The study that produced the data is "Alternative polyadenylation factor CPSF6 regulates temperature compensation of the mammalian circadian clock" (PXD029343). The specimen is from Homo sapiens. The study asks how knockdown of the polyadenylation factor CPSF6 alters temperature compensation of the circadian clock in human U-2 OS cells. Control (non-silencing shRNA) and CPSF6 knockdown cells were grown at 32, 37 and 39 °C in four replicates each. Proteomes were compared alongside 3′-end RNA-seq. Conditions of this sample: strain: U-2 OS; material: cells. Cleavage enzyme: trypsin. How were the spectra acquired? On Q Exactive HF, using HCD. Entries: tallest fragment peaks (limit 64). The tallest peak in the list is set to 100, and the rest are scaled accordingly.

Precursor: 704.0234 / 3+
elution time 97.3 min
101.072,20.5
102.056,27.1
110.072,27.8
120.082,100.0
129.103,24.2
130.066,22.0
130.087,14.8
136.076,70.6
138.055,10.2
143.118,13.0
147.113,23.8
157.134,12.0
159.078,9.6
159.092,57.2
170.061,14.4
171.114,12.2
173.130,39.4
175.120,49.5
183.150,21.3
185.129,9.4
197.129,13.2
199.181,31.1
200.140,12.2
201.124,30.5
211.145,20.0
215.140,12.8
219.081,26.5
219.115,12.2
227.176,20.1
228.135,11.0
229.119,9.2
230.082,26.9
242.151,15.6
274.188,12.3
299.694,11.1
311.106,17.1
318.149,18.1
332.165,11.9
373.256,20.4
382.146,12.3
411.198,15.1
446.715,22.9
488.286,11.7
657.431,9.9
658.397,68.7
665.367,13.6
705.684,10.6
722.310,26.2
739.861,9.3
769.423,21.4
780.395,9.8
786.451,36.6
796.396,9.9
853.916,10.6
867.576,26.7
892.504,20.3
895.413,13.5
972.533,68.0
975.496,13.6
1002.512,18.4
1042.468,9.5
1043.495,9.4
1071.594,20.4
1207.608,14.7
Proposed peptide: YM(ox)ASGPVVAM(ox)VWQGLDVVR [99%]
Mods: oxidation on M2 and oxidation on M10
Monoisotopic mass: 2109.0387 Da
Share of listed intensity explained: 36%
Bonds covered: 10 of 18
Protein match: Nucleoside diphosphate kinase 3 (NME3, Q13232)
Position in protein: 84-102
Precursor neutral mass: 2109.048 Da
Order taken from the database: Y1-M2, S4-M10, G14-L15
Fragment ions: imm Y at 136.076, y6 at 658.397, y8 at 972.533, imm W at 159.092, y1 at 175.120, y7 at 786.451, y7-NH3 at 769.423, imm Q at 101.072, y9 at 1071.594, y3 at 373.256, b3-CH4SO at 318.149, b2 at 311.106, b3 at 382.146, y2 at 274.188, y4 at 488.286